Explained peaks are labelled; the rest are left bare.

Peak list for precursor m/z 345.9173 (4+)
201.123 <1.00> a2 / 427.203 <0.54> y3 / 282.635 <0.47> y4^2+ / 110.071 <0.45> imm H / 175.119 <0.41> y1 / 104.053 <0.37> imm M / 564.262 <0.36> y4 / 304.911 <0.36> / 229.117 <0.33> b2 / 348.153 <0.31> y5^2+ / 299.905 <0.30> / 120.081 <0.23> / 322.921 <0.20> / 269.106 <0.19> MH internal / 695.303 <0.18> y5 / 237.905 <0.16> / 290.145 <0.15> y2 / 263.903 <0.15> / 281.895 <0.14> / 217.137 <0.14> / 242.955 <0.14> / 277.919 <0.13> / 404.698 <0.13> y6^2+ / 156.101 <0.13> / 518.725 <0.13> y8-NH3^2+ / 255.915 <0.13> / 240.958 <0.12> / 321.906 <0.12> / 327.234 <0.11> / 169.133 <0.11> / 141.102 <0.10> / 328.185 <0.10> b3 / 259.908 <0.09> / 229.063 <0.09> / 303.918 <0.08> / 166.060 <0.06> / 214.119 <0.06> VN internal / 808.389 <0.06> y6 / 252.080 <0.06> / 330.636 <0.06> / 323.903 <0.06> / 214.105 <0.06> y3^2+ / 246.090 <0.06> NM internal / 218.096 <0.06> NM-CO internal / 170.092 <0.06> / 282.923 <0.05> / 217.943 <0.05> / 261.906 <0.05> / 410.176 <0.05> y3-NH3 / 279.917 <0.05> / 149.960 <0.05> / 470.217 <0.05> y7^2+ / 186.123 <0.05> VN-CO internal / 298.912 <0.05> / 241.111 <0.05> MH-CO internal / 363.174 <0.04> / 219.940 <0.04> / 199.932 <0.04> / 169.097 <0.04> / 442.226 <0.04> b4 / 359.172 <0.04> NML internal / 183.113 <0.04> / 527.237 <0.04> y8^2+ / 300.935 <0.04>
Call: DIVNMLMHHDR
Confidence: 99%
Modifications: none
Error: -2.7 ppm
Explained intensity: 60%
Precursor neutral mass: 1379.640 Da
Residues whose order the peaks leave open: D1-I2

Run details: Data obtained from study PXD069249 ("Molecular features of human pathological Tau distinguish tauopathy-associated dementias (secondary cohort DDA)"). Derived from Homo sapiens. Digest: trypsin. Instrument: Q Exactive HF (fragmentation by HCD).